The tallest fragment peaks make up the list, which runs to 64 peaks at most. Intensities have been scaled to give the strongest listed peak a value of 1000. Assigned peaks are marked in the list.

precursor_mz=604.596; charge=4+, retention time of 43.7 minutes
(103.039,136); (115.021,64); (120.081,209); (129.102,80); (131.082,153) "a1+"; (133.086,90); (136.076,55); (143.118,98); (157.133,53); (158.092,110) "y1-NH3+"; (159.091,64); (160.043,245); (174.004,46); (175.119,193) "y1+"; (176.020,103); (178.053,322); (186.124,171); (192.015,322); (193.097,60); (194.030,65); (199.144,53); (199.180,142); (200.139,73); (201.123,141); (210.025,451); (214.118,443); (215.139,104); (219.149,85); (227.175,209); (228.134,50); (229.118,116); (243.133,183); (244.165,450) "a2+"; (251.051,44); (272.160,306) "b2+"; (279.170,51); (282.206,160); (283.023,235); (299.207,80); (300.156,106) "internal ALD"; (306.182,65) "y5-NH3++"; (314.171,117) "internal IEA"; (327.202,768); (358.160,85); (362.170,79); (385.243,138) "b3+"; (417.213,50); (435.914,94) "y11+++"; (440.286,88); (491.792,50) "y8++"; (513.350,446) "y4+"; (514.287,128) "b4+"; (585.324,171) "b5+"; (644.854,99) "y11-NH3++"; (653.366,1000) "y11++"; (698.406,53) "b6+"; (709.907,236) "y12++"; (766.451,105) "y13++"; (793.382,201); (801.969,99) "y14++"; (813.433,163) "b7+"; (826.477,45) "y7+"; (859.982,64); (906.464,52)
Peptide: [+57.0215]-TLIEALDAIIPPERPTDKPLR (70%)
Neutral mass: 2414.355 Da

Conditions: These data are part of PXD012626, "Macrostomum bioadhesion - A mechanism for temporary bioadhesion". Source organism: Macrostomum lignano. Sample details: strain: DV1; material: adhesive footprints. The digesting enzyme was trypsin. Acquisition: HCD on Q Exactive.